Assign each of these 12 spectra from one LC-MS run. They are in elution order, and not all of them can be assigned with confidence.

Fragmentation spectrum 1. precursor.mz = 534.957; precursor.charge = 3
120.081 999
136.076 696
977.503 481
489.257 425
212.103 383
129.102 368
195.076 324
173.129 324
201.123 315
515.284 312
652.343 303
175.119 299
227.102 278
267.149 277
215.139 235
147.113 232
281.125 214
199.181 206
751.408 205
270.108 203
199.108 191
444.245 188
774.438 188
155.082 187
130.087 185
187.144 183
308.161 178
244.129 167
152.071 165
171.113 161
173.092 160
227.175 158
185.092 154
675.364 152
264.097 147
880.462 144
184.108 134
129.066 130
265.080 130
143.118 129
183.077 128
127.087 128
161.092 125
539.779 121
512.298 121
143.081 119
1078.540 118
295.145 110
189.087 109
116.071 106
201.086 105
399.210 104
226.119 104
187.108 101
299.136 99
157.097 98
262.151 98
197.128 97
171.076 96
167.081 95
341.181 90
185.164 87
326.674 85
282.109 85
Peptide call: NPSLLTPEVHASLD(-h2o)K
Reliability: fairly confident, 90%
Cleavages seen: 10 of 14
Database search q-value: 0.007
Neutral mass: 1601.849 Da
Residues the ladder does not order: N1-P2, P7-E8, S12-L13
Peak annotations:
m/z 147.113: y1 +K
m/z 244.129: y2 +D(-h2o)
m/z 444.245: y4 +SL
m/z 515.284: y5 +A
m/z 652.343: y6 +H
m/z 326.674: y6++
m/z 751.408: y7 +V
m/z 977.503: y9 +PE
m/z 489.257: y9++
m/z 539.779: y10++ +T
m/z 212.103: b2 +NP
m/z 299.136: b3 +S
m/z 129.102: y1-H2O
m/z 130.087: y1-NH3
m/z 226.119: y2-H2O
m/z 227.102: y2-NH3
m/z 195.076: b2-NH3
m/z 281.125: b3-H2O
m/z 282.109: b3-NH3
m/z 184.108: a2

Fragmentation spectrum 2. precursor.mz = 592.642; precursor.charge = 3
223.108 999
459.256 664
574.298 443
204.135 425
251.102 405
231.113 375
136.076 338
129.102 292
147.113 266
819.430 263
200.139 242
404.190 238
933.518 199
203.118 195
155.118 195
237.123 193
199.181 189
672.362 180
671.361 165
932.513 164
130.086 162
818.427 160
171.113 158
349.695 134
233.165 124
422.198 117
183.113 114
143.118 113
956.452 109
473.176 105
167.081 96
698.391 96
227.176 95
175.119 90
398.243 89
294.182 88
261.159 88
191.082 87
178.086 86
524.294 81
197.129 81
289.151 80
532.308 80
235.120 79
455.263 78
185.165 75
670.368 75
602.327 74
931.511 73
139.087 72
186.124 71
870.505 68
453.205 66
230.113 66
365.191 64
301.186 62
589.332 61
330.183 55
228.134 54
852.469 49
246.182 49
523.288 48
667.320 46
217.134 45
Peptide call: (+26)-FGVGTTSTFHLFGPPGK
Reliability: fairly confident, 90%
Cleavages seen: 9 of 16
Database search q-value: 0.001
Protein match: Ovotransferrin (TF, H0Z885)
Neutral mass: 1774.904 Da
Residues the ladder does not order: F1-G2, G4-F9, H10-L11
Peak annotations:
m/z 147.113: y1 +K
m/z 204.135: y2 +G
m/z 301.186: y3 +P
m/z 398.243: y4 +P
m/z 455.263: y5 +G
m/z 228.134: y5++
m/z 602.327: y6 +F
m/z 852.469: y8 +HL
m/z 231.113: b2 +(+26)-FG
m/z 330.183: b3 +V
m/z 129.102: y1-H2O
m/z 130.086: y1-NH3
m/z 186.124: y2-H2O
m/z 698.391: y7-NH3
m/z 349.695: y7-NH3++
m/z 203.118: a2

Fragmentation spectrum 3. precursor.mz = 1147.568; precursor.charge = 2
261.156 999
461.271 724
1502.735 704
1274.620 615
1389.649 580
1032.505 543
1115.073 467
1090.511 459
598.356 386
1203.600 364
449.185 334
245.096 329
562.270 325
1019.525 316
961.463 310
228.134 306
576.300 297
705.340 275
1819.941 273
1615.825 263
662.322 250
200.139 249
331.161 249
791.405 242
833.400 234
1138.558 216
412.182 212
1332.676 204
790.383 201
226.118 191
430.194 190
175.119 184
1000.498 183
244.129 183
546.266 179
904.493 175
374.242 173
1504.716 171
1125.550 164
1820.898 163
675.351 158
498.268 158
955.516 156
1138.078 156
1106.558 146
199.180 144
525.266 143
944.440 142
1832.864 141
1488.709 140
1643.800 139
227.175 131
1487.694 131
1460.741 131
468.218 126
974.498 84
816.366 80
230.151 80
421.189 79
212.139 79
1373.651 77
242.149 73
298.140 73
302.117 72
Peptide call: KTPM(ox)GFILDALEQQEDSINK with an M+1 precursor
Reliability: fairly confident, 95%
Cleavages seen: 15 of 19
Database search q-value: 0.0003
Protein match: PRA1 family protein (ARL6IP5, H0ZHM6)
Neutral mass: 2293.121 Da (M+1 peak)
Residues the ladder does not order: K1-T2, P3-M4, G5-F6, N19-K20
Peak annotations:
m/z 261.156: y2 +NK
m/z 374.242: y3 +I
m/z 461.271: y4 +S
m/z 576.300: y5 +D
m/z 705.340: y6 +E
m/z 833.400: y7 +Q
m/z 961.463: y8 +Q
m/z 1090.511: y9 +E
m/z 1203.600: y10 +L
m/z 1274.620: y11 +A
m/z 1389.649: y12 +D
m/z 1502.735: y13 +L
m/z 1615.825: y14 +I
m/z 1819.941: y16 +GF
m/z 1032.505: y18++ +PM(ox)
m/z 230.151: b2 +KT
m/z 791.405: b7
m/z 904.493: b8 +L
m/z 1019.525: b9 +D
m/z 1332.676: b12 +ALE
m/z 1460.741: b13 +Q
m/z 1832.864: b16 +QED
m/z 244.129: y2-NH3
m/z 816.366: y7-NH3
m/z 944.440: y8-NH3
m/z 1000.498: y18-CH4SO++
m/z 212.139: b2-H2O
m/z 1115.073: parent-CH4SO++
m/z 1138.078: parent-H2O++
m/z 1138.558: parent-NH3++
m/z 199.180: int(IL-CO)
m/z 200.139: int(IN-CO)
m/z 227.175: int(IL)
m/z 228.134: int(IN)
m/z 245.096: int(PM(ox))
m/z 302.117: int(PM(ox)G)
m/z 430.194: int(DSIN)
m/z 449.185: int(PM(ox)GF)
m/z 562.270: int(PM(ox)GFI)
m/z 675.351: int(PM(ox)GFIL)

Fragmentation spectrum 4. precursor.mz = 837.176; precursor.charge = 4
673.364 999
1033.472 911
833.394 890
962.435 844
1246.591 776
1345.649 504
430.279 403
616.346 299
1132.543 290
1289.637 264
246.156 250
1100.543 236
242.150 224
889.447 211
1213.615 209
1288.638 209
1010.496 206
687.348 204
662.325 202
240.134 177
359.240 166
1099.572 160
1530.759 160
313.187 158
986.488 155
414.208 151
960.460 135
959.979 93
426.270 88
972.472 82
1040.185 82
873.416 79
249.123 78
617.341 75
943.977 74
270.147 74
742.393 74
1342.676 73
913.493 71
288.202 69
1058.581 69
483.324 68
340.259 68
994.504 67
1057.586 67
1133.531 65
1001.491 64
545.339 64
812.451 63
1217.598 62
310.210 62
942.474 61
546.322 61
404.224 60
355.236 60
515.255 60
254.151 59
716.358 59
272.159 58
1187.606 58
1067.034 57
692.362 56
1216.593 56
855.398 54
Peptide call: VQWTAEEKQLITGLW(diox)GKVNVAEC(cam)GGEALAR
Reliability: leaning, 80%
Alternative assignments: another sequence or form - doubtful, 20%
Neutral mass: 3344.675 Da
Peak annotations:
m/z 246.156: y2 +AR
m/z 359.240: y3 +L
m/z 430.279: y4 +A
m/z 616.346: y6 +GE
m/z 673.364: y7 +G
m/z 833.394: y8 +C(cam)
m/z 962.435: y9 +E
m/z 1033.472: y10 +A
m/z 1132.543: y11 +V
m/z 1246.591: y12 +N
m/z 1345.649: y13 +V
m/z 1530.759: y15 +GK
m/z 959.979: y18++ +GLW(diox)
m/z 1010.496: y19++ +T
m/z 1067.034: y20++ +I
m/z 1187.606: y22++ +QL
m/z 1040.185: y28+++
m/z 414.208: b3 +VQW
m/z 515.255: b4 +T
m/z 972.472: b8
m/z 1100.543: b9 +Q
m/z 1213.615: b10 +L
m/z 1001.491: y19-H2O++
m/z 242.150: int(QL)
m/z 254.151: int(ITG-H2O)
m/z 272.159: int(ITG)
m/z 313.187: int(VNV)
m/z 355.236: int(QLI)

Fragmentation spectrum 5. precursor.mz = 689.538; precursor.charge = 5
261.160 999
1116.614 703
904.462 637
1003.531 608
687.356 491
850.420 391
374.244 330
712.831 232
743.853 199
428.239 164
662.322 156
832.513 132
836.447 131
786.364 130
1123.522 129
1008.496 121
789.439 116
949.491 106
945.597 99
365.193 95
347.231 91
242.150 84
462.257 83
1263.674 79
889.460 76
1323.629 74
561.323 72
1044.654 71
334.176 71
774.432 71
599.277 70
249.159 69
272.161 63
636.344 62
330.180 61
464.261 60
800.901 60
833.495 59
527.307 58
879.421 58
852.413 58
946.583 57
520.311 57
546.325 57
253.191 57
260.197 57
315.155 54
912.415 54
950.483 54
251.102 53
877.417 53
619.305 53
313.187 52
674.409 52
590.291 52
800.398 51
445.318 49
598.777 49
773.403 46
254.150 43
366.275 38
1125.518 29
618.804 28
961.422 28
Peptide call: INHVFN(deam)HFADVEFLSALYSLDGDC(cam)RPYLK with an M+2 precursor
Reliability: fairly confident, 90%
Cleavages seen: 15 of 28
Protein match: TNF alpha induced protein 8 like 3 (TNFAIP8L3, A0A674HKM8)
Neutral mass: 3442.654 Da (M+2 peak)
Residues the ladder does not order: I1-H3, F5-D10, V11-E12, S15-A16, G22-D23, C24-R25, P26-Y27, L28-K29
Peak annotations:
m/z 260.197: y2 +LK
m/z 520.311: y4 +PY
m/z 836.447: y6 +C(cam)R
m/z 1008.496: y8 +GD
m/z 1123.522: y9 +D
m/z 618.804: y10++ +L
m/z 1323.629: y11 +S
m/z 662.322: y11++
m/z 743.853: y12++ +Y
m/z 800.398: y13++ +L
m/z 879.421: y15++ +SA
m/z 365.193: b3 +INH
m/z 464.261: b4 +V
m/z 598.777: b10++
m/z 712.831: b12++ +VE
m/z 786.364: b13++ +F
m/z 877.417: b15-H2O++
m/z 599.277: b10++ M+1
m/z 619.305: y10++ M+1
m/z 800.901: y13++ M+1

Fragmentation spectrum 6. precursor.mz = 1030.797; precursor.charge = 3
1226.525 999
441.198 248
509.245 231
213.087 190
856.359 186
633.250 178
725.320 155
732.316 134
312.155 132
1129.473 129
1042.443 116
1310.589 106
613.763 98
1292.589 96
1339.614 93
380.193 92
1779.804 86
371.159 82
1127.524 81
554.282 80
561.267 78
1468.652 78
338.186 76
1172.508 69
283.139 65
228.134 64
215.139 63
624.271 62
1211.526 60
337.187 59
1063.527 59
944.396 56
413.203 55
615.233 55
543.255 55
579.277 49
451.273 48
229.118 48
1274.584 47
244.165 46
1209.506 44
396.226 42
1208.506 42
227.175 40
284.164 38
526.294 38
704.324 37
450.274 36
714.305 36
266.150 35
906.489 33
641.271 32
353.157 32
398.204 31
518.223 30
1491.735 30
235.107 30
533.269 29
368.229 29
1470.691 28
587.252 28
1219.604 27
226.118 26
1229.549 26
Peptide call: AGSYSLPASDFDVPDVELPSWMTN(deam)GNYR with an M+1 precursor
Reliability: leaning, 75%
Alternative assignments: another sequence or form - doubtful, 25%
Neutral mass: 3089.369 Da (M+1 peak)
Peak annotations:
m/z 338.186: y2 +YR
m/z 509.245: y4 +GN
m/z 624.271: y5 +N(deam)
m/z 725.320: y6 +T
m/z 856.359: y7 +M
m/z 1042.443: y8 +W
m/z 1129.473: y9 +S
m/z 1226.525: y10 +P
m/z 613.763: y10++
m/z 1339.614: y11 +L
m/z 1468.652: y12 +E
m/z 1779.804: y15 +PDV
m/z 579.277: b6
m/z 1211.526: b12
m/z 1310.589: b13 +V
m/z 1208.506: y10-H2O
m/z 1209.506: y10-NH3
m/z 561.267: b6-H2O
m/z 1292.589: b13-H2O
m/z 213.087: int(PD)
m/z 229.118: int(VE)
m/z 312.155: int(DVP)
m/z 371.159: int(PASD)
m/z 441.198: int(PDVE)
m/z 518.223: int(PASDF)
m/z 554.282: int(PDVEL)
m/z 633.250: int(PASDFD)

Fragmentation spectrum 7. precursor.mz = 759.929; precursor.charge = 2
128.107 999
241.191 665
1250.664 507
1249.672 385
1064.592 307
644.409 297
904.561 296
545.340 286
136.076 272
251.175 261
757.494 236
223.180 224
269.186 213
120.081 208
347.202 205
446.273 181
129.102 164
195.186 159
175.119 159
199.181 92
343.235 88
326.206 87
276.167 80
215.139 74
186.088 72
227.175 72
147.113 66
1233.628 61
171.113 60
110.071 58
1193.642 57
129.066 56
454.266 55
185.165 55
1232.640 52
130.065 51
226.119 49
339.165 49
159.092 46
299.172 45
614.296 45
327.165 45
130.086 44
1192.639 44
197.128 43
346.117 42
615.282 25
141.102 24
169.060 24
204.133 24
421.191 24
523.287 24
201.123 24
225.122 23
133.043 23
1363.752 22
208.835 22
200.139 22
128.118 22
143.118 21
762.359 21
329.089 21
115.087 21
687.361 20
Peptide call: (carb)-LLGQC(cam)FLVVVATR
Reliability: leaning, 80%
Alternative assignments: another sequence or form - doubtful, 20%
Neutral mass: 1517.843 Da
Peak annotations:
m/z 175.119: y1 +R
m/z 276.167: y2 +T
m/z 347.202: y3 +A
m/z 446.273: y4 +V
m/z 545.340: y5 +V
m/z 644.409: y6 +V
m/z 757.494: y7 +L
m/z 904.561: y8 +F
m/z 1064.592: y9 +C(cam)
m/z 1249.672: y11 +GQ
m/z 762.359: b6
m/z 1232.640: y11-NH3
m/z 129.102: a1
m/z 299.172: int(LGQ)
m/z 346.117: int(GQC(cam))
m/z 421.191: int(C(cam)FL)
m/z 120.081: imm(F)
m/z 133.043: imm(C(cam))

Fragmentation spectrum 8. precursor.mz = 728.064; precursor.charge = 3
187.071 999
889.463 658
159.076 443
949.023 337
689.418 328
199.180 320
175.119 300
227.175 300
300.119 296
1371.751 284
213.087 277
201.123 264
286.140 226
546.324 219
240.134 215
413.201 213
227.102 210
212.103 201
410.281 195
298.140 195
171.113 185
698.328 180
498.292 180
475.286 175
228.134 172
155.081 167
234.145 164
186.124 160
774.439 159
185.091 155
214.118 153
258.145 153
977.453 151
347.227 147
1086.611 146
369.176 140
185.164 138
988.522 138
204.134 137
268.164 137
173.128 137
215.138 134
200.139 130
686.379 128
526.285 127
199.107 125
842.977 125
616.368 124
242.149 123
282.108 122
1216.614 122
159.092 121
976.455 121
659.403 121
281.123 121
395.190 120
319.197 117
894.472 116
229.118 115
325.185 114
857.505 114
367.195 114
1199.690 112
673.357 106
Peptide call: (ac)-KVAAALVEAANNVDDLAGALSK
Reliability: fairly confident, 85%
Alternative assignments: another sequence or form - doubtful, 15%
Cleavages seen: 11 of 21
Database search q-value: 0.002
Neutral mass: 2181.170 Da
Residues the ladder does not order: V2-A5, L6-A10, G18-A19, S21-K22
Peak annotations:
m/z 234.145: y2 +SK
m/z 347.227: y3 +L
m/z 475.286: y5 +GA
m/z 546.324: y6 +A
m/z 659.403: y7 +L
m/z 774.439: y8 +D
m/z 889.463: y9 +D
m/z 988.522: y10 +V
m/z 1216.614: y12 +NN
m/z 171.113: b1 +(ac)-K
m/z 242.149: b5++
m/z 201.123: y4-NH3++

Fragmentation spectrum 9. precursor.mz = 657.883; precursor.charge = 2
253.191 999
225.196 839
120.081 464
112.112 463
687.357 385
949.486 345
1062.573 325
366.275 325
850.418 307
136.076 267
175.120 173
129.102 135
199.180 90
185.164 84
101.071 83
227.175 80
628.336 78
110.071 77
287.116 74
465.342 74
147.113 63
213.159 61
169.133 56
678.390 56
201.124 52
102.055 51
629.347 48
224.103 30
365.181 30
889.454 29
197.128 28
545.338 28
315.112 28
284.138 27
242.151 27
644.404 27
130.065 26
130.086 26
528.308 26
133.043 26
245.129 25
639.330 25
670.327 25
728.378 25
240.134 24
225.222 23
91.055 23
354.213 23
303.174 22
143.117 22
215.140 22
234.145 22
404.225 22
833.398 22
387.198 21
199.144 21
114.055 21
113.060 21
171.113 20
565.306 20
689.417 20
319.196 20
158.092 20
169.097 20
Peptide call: (+26)-LLIVYPWTQR
Reliability: fairly confident, 85%
Alternative assignments: another sequence or form - doubtful, 15%
Cleavages seen: 7 of 9
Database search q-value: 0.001
Neutral mass: 1313.751 Da
Residues the ladder does not order: L1-L2, P6-W7
Peak annotations:
m/z 175.120: y1 +R
m/z 303.174: y2 +Q
m/z 404.225: y3 +T
m/z 687.357: y5 +PW
m/z 850.418: y6 +Y
m/z 949.486: y7 +V
m/z 1062.573: y8 +I
m/z 253.191: b2 +(+26)-LL
m/z 366.275: b3 +I
m/z 465.342: b4 +V
m/z 158.092: y1-NH3
m/z 387.198: y3-NH3
m/z 670.327: y5-NH3
m/z 833.398: y6-NH3
m/z 112.112: a1
m/z 225.196: a2
m/z 185.164: int(IV-CO)
m/z 199.180: int(LI-CO)
m/z 213.159: int(IV)
m/z 227.175: int(LI)
m/z 284.138: int(PW)
m/z 101.071: imm(Q)
m/z 136.076: imm(Y)

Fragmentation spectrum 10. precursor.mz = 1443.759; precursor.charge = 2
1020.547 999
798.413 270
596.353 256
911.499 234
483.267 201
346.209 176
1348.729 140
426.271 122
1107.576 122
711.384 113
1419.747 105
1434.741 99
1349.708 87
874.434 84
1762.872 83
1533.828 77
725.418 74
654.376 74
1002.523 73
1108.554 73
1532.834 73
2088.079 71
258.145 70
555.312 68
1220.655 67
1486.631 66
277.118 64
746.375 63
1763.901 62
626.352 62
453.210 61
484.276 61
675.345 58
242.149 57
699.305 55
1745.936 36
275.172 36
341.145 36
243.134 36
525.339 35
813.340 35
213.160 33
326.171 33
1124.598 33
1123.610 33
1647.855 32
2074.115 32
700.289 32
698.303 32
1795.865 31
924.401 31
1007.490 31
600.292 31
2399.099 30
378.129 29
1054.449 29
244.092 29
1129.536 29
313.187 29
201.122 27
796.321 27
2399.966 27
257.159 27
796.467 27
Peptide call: VAAALVEAANNVD(-h2o)DLAGALSKLSDLHAQK
Reliability: tentative, 40%
Alternative assignments: VAAALVEAANNVDD(-h2o)LAGALSKLSDLHAQK - tentative, 40%; VAAALVEAANNVDDLAGALS(-h2o)KLSDLHAQK - doubtful, 5%; another sequence or form - doubtful, 15%
The site of the modification is ambiguous.
Neutral mass: 2885.503 Da
Peak annotations for the first candidate:
m/z 275.172: y2 +QK
m/z 346.209: y3 +A
m/z 483.267: y4 +H
m/z 596.353: y5 +L
m/z 711.384: y6 +D
m/z 798.413: y7 +S
m/z 911.499: y8 +L
m/z 242.149: b3 +VAA
m/z 313.187: b4 +A
m/z 426.271: b5 +L
m/z 525.339: b6 +V
m/z 654.376: b7 +E
m/z 725.418: b8 +A
m/z 796.467: b9 +A
m/z 1123.610: b12 +NNV
m/z 1647.855: b18
m/z 257.159: y2-H2O
m/z 258.145: y2-NH3
m/z 1745.936: y17-H2O
m/z 1108.554: y22-NH3++
m/z 1349.708: y27-H2O++
m/z 201.122: int(LS)
m/z 213.160: int(LV)
m/z 453.210: int(SDLH)

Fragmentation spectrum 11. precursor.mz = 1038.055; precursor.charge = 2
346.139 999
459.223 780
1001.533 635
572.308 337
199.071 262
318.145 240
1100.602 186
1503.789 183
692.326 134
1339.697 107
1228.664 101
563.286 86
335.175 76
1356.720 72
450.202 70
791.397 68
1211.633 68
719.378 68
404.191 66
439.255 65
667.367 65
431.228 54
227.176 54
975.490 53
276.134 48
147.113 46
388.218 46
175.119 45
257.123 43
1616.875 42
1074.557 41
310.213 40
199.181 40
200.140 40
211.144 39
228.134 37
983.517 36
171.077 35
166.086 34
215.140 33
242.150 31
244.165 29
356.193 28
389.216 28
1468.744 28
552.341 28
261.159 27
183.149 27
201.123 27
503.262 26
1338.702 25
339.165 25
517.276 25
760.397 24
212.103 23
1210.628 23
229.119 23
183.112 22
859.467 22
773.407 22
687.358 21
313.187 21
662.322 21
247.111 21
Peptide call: (+26)-DGFLLFQQVPLVEIDGMK
Reliability: fairly confident, 90%
Cleavages seen: 14 of 17
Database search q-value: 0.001
Protein match: glutathione transferase (LOC100218258, H0ZRL7)
Neutral mass: 2074.095 Da
Residues the ladder does not order: D1-G2, P10-L11, G16-M17
Peak annotations:
m/z 147.113: y1 +K
m/z 335.175: y3 +GM
m/z 450.202: y4 +D
m/z 563.286: y5 +I
m/z 692.326: y6 +E
m/z 791.397: y7 +V
m/z 1001.533: y9 +PL
m/z 1100.602: y10 +V
m/z 1228.664: y11 +Q
m/z 1356.720: y12 +Q
m/z 1503.789: y13 +F
m/z 1616.875: y14 +L
m/z 199.071: b2 +(+26)-DG
m/z 346.139: b3 +F
m/z 459.223: b4 +L
m/z 572.308: b5 +L
m/z 719.378: b6 +F
m/z 975.490: b8 +QQ
m/z 1074.557: b9 +V
m/z 983.517: y9-H2O
m/z 1211.633: y11-NH3
m/z 1338.702: y12-H2O
m/z 1339.697: y12-NH3
m/z 171.077: a2
m/z 318.145: a3
m/z 431.228: a4
m/z 183.149: int(PL-CO)
m/z 199.181: int(LL-CO)
m/z 200.140: int(QV-CO)
m/z 201.123: int(VE-CO)
m/z 211.144: int(PL)
m/z 227.176: int(LL)
m/z 228.134: int(QV)
m/z 229.119: int(VE)
m/z 257.123: int(QQ)
m/z 261.159: int(FL)
m/z 276.134: int(FQ)
m/z 310.213: int(VPL)
m/z 356.193: int(QQV)
m/z 389.216: int(LFQ)
m/z 404.191: int(FQQ)
m/z 439.255: int(PLVE)
m/z 503.262: int(FQQV)
m/z 517.276: int(LFQQ)
m/z 552.341: int(PLVEI)
m/z 667.367: int(PLVEID)

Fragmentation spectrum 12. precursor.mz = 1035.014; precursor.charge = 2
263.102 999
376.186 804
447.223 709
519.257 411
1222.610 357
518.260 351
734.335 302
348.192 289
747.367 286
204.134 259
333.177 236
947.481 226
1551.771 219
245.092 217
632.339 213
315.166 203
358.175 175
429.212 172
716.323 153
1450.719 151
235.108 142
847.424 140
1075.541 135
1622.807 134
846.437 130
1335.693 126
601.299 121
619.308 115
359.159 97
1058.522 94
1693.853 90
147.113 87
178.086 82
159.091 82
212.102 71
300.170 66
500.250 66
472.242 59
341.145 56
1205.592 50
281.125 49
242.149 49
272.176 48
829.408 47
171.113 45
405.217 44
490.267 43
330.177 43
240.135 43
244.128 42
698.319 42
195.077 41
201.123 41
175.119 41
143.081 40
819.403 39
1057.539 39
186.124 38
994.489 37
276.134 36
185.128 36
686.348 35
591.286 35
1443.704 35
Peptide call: (ac)-YGIAATDIFQTVDLWEGK
Reliability: leaning, 70%
Alternative assignments: another sequence or form - doubtful, 30%
Neutral mass: 2068.013 Da
Peak annotations:
m/z 147.113: y1 +K
m/z 204.134: y2 +G
m/z 333.177: y3 +E
m/z 519.257: y4 +W
m/z 632.339: y5 +L
m/z 747.367: y6 +D
m/z 846.437: y7 +V
m/z 947.481: y8 +T
m/z 1075.541: y9 +Q
m/z 1222.610: y10 +F
m/z 1335.693: y11 +I
m/z 1450.719: y12 +D
m/z 1551.771: y13 +T
m/z 1622.807: y14 +A
m/z 1693.853: y15 +A
m/z 263.102: b2 +(ac)-YG
m/z 376.186: b3 +I
m/z 447.223: b4 +A
m/z 518.260: b5 +A
m/z 619.308: b6 +T
m/z 734.335: b7 +D
m/z 847.424: b8 +I
m/z 994.489: b9 +F
m/z 186.124: y2-H2O
m/z 315.166: y3-H2O
m/z 1057.539: y9-H2O
m/z 1058.522: y9-NH3
m/z 245.092: b2-H2O
m/z 358.175: b3-H2O
m/z 429.212: b4-H2O
m/z 500.250: b5-H2O
m/z 601.299: b6-H2O
m/z 716.323: b7-H2O
m/z 829.408: b8-H2O
m/z 1205.592: b11-H2O
m/z 178.086: a1
m/z 235.108: a2
m/z 348.192: a3
m/z 490.267: a5
m/z 143.081: int(AA)
m/z 171.113: int(GI)
m/z 185.128: int(IA)
m/z 201.123: int(TV)
m/z 242.149: int(GIA)
m/z 244.128: int(AAT)
m/z 272.176: int(LW-CO)
m/z 276.134: int(FQ)
m/z 300.170: int(LW)
m/z 159.091: imm(W)

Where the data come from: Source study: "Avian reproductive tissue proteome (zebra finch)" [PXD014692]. Species sampled: Taeniopygia guttata. Gonads dounced in RIPA buffer, 150 µg protein run on NuPAGE gel, 4 molecular-weight fractions per sample, in-gel trypsin digestion, StageTip desalting; EASY-nLC 1200 C18 215-min gradient, Q Exactive HF Top20 DDA, MaxQuant LFQ. Sample conditions: run type: fraction series; extract: RIPA buffer protein extract, SDS-PAGE in-gel tryptic digest. Protein digestion was performed with trypsin. The technique used to fragment the peptides was HCD.